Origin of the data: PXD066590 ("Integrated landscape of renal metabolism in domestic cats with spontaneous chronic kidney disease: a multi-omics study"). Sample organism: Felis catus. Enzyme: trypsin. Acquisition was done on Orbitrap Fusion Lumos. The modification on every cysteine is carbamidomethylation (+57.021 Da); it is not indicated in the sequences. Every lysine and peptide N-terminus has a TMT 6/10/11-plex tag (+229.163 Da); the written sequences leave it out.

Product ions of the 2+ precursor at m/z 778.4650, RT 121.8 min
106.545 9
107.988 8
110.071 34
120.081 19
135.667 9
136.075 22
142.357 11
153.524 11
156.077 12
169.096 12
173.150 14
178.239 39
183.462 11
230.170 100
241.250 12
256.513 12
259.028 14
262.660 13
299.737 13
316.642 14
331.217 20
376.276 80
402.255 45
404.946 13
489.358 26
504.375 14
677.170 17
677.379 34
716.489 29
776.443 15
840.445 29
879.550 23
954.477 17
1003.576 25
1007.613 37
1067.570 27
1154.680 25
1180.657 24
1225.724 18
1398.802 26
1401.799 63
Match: TAFGAYGGLLK
Chance of being right: 99%
PTMs: only the fixed ones
Monoisotopic mass: 1554.9176 Da
Mass error: -1.4 ppm
Share of listed intensity explained: 58%
Bond coverage: 8 of 10
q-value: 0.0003
Organism: Felis catus
Precursor neutral mass: 1554.915 Da
Explained peaks: immonium F (120.081); immonium Y (136.075); whole tag (230.170); b1 (331.217); y1 (376.276); b2 (402.255); y2 (489.358); b5 (677.379); y5 (716.489); b6 (840.445); y6 (879.550); b8 (954.477); y8 (1007.613); b9 (1067.570); y9 (1154.680); b10 (1180.657); y10 (1225.724)